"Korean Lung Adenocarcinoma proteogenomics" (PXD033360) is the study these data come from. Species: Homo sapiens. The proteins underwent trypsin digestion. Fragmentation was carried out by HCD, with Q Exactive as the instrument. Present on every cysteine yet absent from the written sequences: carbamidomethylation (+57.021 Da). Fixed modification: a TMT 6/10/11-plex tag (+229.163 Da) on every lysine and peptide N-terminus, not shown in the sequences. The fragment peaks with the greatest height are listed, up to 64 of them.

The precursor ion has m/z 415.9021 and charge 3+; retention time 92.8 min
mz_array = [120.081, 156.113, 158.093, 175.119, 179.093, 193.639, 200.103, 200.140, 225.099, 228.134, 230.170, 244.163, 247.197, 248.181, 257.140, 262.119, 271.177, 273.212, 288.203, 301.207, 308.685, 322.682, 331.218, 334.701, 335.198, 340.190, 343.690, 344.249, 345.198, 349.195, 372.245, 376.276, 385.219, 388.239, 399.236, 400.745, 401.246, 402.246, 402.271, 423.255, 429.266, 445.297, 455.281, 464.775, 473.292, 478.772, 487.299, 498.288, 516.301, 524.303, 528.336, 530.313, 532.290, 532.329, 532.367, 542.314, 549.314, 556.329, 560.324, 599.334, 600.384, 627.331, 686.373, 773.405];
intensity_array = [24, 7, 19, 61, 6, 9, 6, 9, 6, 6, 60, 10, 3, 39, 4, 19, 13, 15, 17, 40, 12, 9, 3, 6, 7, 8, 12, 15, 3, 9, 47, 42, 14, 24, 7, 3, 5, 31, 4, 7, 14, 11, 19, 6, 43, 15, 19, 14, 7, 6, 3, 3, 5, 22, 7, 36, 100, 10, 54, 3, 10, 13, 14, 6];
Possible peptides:
1. AATSHFNIR 99%
Modified residues: only the fixed ones
Formula: C52[13C]4H89N16[15N]O15
Calculated monoisotopic mass: 1244.6829 Da
Error: +1.3 ppm
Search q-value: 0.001
Protein: N-acetylgalactosamine kinase (GALK2, Q01415)
Species: Homo sapiens
Measured neutral mass: 1244.684 Da
Residues whose order the peaks leave open: none
Fragment annotation: 120.08 -> imm F | 158.09 -> y1-17 | 175.12 -> y1 | 200.14 -> internal-NI-28 | 225.10 -> internal-SH | 228.13 -> internal-NI | 230.17 -> tag ion | 262.12 -> internal-FN | 271.18 -> y2-17 | 273.21 -> a1 | 288.20 -> y2 | 301.21 -> b1 | 340.19 -> b5-18^2 | 343.69 -> y5^2 | 344.25 -> a2 | 349.20 -> b5^2 | 372.25 -> b2 | 385.22 -> y3-17 | 402.25 -> y3 | 445.30 -> a3 | 455.28 -> b3-18 | 473.29 -> b3 | 532.29 -> y4-17 | 532.33 -> a4 | 542.31 -> b4-18 | 549.31 -> y4 | 560.32 -> b4 | 686.37 -> y5 | 773.41 -> y6